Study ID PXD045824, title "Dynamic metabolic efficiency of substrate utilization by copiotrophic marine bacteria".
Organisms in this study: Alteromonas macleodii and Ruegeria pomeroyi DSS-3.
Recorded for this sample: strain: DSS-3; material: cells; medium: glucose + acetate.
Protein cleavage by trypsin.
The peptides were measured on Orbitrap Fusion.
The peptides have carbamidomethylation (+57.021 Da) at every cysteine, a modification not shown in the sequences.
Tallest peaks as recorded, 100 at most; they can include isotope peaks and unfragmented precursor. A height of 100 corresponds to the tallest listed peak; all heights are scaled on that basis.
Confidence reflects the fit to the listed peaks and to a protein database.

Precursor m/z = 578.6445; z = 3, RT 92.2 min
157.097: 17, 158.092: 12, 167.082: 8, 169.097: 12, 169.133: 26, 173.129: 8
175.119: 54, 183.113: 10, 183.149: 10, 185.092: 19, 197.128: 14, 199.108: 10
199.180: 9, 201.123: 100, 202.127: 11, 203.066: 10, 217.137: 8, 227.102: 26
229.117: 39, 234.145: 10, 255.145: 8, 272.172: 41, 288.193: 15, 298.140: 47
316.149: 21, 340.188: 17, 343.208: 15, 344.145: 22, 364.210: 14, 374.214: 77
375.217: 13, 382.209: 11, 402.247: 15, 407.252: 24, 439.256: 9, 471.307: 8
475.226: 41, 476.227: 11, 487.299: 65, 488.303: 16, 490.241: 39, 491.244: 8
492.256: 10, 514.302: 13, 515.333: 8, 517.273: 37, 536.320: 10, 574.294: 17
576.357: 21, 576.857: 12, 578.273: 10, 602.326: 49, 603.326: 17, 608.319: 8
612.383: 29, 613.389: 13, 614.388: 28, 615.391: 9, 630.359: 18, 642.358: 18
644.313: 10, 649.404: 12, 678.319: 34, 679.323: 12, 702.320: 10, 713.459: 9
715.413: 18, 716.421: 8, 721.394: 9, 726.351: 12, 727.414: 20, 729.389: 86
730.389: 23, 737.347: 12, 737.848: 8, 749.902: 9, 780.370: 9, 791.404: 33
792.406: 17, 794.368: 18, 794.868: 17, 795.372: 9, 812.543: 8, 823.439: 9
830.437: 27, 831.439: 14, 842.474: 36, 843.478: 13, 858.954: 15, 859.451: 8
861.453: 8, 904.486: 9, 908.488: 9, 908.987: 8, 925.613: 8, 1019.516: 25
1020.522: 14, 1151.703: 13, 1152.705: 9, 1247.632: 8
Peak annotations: 374.214: y4+, 487.299: y5+, 175.119: y1+, 602.326: y6+, 678.319: b7+, 791.404: b8+, 830.437: y8+, 1019.516: b10+, 185.092: b2+, 715.413: y7+, 603.326: y6+ isotope, 792.406: b8+ isotope, 157.097: a2+, 488.303: y5+ isotope, 1020.522: b10+ isotope, 831.439: y8+ isotope, 375.217: y4+ isotope, 679.323: b7+ isotope, 158.092: y1-NH3+, 492.256: b5+, 904.486: b9+, 1247.632: b12+, 167.082: b2-H2O+, 716.421: y7+ isotope
Putative peptide: SPVAHGEILDLDLGAAR
P(correct): 0.99
Calculated mass: 1732.9108 Da | Precursor error: +0.5 ppm | Explained intensity: 30% | Bonds covered: 10 of 16 | Source protein: Xanthine dehydrogenase family protein, large subunit (SPO3019, Q5LP33) | Residues: 42-58 | Species: Ruegeria pomeroyi | Observed mass: 1732.912 Da | Residues whose order the peaks leave open: S1-P2, V3-H5, G6-E7, G14-A16
Likely also present: DLDAPAPEIVVPELKK (3+), giving 229.117: b2+, 344.145: b3+, 614.388: y5+, 713.459: y6+, 925.613: y8+, 1151.703: y10+